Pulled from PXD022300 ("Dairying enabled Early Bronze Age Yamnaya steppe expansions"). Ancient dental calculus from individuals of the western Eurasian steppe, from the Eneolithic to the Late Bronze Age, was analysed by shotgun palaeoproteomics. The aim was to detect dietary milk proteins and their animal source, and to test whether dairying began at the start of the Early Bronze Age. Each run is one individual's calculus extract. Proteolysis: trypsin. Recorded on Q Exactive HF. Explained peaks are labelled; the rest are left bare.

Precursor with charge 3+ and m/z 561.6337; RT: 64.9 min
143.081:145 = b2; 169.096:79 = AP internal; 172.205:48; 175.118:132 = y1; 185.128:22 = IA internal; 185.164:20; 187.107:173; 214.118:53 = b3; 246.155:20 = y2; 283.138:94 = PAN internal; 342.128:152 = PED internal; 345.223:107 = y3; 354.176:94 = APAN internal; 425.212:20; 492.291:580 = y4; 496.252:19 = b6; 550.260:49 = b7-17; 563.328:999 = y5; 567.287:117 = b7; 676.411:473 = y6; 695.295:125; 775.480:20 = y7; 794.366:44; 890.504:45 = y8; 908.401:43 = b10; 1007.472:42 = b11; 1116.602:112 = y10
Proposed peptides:
1) AAAPANAPEDVIAFVAR, probability 0.99
Molecular formula: C75H119N21O23
Error: +0.3 ppm
Share of listed intensity explained: 89%
Bonds covered: 12 of 16
Observed mass: 1681.879 Da
Order not fixed by the main ion series: P4-N6, P8-E9